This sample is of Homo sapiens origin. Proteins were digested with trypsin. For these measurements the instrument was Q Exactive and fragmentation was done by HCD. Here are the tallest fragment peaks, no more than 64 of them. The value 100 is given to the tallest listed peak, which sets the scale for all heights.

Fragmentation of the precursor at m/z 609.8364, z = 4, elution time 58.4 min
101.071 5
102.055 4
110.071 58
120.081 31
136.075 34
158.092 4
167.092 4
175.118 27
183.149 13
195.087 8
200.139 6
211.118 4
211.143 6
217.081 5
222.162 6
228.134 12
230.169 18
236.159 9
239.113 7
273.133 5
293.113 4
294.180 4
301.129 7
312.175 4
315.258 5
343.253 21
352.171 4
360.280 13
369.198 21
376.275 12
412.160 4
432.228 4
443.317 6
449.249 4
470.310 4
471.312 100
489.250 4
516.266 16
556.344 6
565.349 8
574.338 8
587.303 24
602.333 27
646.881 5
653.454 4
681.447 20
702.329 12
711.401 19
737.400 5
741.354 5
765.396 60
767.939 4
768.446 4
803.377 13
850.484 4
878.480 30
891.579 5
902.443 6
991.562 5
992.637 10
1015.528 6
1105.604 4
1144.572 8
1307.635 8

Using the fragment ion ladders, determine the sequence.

A precursor at m/z 609.8364 with charge 4+ means a neutral mass of 2435.316 Da.

y ions read from the C-terminal end; the starting point is water plus a proton (19.018):
y1 175.118: +156.100 = R
y2 312.175: +137.057 = H
y3 369.198: +57.023 = G
y4 516.266: +147.068 = F
y5 587.303: +71.037 = A
y6 702.329: +115.026 = D
y7 803.377: +101.048 = T
y8 902.443: +99.066 = V
y9 1015.528: +113.085 = L/I
y10 1144.572: +129.044 = E
y11 1307.635: +163.063 = Y
Whole peptide (MH+) minus the last y ion: 1128.69 = a stretch of undetermined residues

b ladder, starting at 1.007 for a proton, read from the N-terminus:
b1 343.253: +342.246 = L/I with the terminal +229.16
b2 471.312: +128.059 = Q
b4 681.447: +210.135 = a gap (could be L/I + P, in either order)
b6 891.579: +210.132 = a gap (could be L/I + P, in either order)
b7 992.637: +101.058 = T

Across the two ladders, b 992.637 to the complement of y 1307.635: 137.06 = H

Partial sequence: (+229.16)-LQ<gap 210.135><gap 210.132>THYELVTDAFGHR. Any L could be I.

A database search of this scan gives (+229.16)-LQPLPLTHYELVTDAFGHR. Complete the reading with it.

210.135 Da is PL, whose residues add up to 210.137.
210.132 Da is PL, whose residues add up to 210.137.
Total: 2435.316 Da calculated, 2435.316 Da from the precursor.

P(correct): 0.99
Fragment assignments: 101.071 imm(Q); 102.055 imm(E); 110.071 imm(H); 120.081 imm(F); 136.075 imm(Y); 158.092 y1-17; 167.092 int. GH-28; 175.118 y1; 183.149 int. PL-28; 195.087 int. GH; 211.118 int. TH-28; 211.143 int. PL; 217.081 int. TD; 230.169 tag ion; 239.113 int. TH; 273.133 int. HY-28; 293.113 int. YE; 301.129 int. HY; 312.175 y2; 315.258 a1; 343.253 b1; 352.171 y3-17; 369.198 y3; 443.317 a2; 449.249 int. PLTH; 471.312 b2; 516.266 y4; 556.344 b8-18(2+); 565.349 b8(2+); 587.303 y5; 646.881 b9(2+); 653.454 a4; 681.447 b4; 702.329 y6; 711.401 b10(2+); 741.354 int. PLTHYE; 767.939 b11(2+); 768.446 b11(2+) M+1; 803.377 y7; 891.579 b6; 902.443 y8; 992.637 b7; 1015.528 y9; 1144.572 y10; 1307.635 y11